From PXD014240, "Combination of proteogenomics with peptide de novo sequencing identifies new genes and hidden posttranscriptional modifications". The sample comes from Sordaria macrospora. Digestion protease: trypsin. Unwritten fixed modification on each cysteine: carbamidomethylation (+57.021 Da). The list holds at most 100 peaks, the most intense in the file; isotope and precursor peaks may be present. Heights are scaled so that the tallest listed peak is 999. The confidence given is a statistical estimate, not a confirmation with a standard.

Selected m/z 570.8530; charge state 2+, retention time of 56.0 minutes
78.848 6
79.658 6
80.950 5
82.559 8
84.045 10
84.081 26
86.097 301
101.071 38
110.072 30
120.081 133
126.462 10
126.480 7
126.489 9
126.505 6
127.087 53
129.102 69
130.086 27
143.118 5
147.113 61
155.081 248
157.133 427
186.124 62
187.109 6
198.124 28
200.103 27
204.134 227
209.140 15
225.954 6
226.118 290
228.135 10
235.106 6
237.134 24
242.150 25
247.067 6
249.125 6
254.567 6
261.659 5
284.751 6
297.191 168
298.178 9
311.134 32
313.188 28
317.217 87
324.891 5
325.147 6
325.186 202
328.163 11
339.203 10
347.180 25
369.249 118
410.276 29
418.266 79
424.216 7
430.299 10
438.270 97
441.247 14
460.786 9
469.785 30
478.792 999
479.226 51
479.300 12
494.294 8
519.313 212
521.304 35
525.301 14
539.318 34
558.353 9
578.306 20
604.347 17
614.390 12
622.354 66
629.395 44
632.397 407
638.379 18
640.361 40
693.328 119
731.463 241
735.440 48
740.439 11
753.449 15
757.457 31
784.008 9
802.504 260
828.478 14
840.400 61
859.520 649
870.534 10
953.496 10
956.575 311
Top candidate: AIPGAVLTTLGK - near certain, 99%
Precursor neutral mass: 1139.691 Da | Stretches of unproven order: A1-I2
Explained peaks:
84.081: immonium K-NH3
86.097: immonium L/I
127.087: PG-CO internal
129.102: y1-H2O
130.086: y1-NH3
147.113: y1
155.081: PG internal
157.133: a2
186.124: y2-H2O
187.109: y2-NH3
204.134: y2
226.118: PGA internal
228.135: GAV internal
317.217: y3
325.186: PGAV internal
339.203: b4
418.266: y4
438.270: PGAVL internal
469.785: y10-H2O++
478.792: y10++
519.313: y5
539.318: PGAVLT internal
614.390: y6-H2O
632.397: y6
731.463: y7
802.504: y8
859.520: y9
956.575: y10